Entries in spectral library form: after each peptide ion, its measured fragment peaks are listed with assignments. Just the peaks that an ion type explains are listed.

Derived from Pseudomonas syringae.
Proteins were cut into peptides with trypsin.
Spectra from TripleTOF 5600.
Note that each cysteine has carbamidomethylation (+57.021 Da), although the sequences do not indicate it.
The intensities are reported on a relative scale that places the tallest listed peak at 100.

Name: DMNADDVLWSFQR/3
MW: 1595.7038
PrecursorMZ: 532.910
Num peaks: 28
120.082 4 imm(F)
158.093 3 y1-NH3
159.093 23 imm(W)
186.088 3 int. NA
219.081 10 a2
247.072 5 b2
286.149 5 y2-NH3
303.176 4 y2
330.128 3 int. DDV
353.669 5 y5-NH3++
361.121 6 b3
362.180 6 y5++
432.159 9 b4
433.225 3 y3-NH3
450.251 18 y3
519.260 3 y4-H2O
537.272 56 y4
645.172 3 b6-NH3
662.199 13 b6
705.333 10 y5-H2O
723.356 100 y5
743.256 5 b7-H2O
818.431 3 y6-H2O
836.438 27 y6
857.329 8 b8-NH3
874.363 11 b8
1050.543 4 y8
1165.563 6 y9
Probability: 99%

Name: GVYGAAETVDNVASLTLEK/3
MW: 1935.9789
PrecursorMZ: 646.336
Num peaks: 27
129.101 12 a2
136.076 11 imm(Y)
157.098 7 b2
221.092 6 int. YG
302.132 7 int. AET
389.243 9 y3
420.220 7 a5
448.212 6 b5
490.283 16 y4
491.260 5 a6
519.255 6 b6
630.284 9 b7-H2O
690.392 45 y6
731.335 12 b8-H2O
743.422 6 y7-H2O
749.352 11 b8
761.437 100 y7
848.406 5 b9
860.512 18 y8
890.945 8 y17++
974.549 17 y9
1059.475 19 b11-H2O
1077.491 18 b11
1089.565 24 y10
1188.670 5 y11
1289.702 8 y12
1617.828 5 y16
Probability: 99%

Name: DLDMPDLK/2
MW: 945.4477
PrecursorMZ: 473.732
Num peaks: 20
129.101 2 y1-H2O
147.110 2 y1
201.123 59 a2
213.087 8 int. PD
219.079 2 int. DM-CO
229.118 15 b2
242.186 2 y2-H2O
247.073 2 int. DM
260.197 16 y2
326.135 2 b3-H2O
326.171 5 int. PDL
344.146 16 b3
375.220 3 y3
454.268 2 y4-H2O
457.212 1 int. LDMP
572.237 2 b5
585.307 2 y5-H2O
603.318 21 y5
718.345 100 y6
946.456 1 precursor
Probability: 98%